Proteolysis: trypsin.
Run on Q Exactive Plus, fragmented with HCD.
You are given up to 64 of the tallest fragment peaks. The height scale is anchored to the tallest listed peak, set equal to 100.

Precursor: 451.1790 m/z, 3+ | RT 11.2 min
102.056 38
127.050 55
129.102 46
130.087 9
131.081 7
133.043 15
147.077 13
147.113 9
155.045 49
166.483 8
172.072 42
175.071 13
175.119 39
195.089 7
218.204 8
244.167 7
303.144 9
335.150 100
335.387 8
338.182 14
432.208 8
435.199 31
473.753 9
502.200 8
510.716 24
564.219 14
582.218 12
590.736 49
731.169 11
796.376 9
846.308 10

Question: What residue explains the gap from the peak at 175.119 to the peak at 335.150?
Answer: The residue matching the gap of 160.031 is cysteine (C) with carbamidomethylation, residue mass 160.031.

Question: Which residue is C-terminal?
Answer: Arginine (R).

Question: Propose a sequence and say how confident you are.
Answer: GNC(+57.02)NRGENDC(+57.02)R
Est. probability: 0.99

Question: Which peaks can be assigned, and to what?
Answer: {"imm E": 102.056, "imm C(cam)": 133.043, "b2-NH3": 155.045, "b2": 172.072, "y1": 175.119, "y2": 335.150, "y8-NH3(2+)": 502.200, "y8(2+)": 510.716, "y4": 564.219, "y9-NH3(2+)": 582.218, "y9(2+)": 590.736}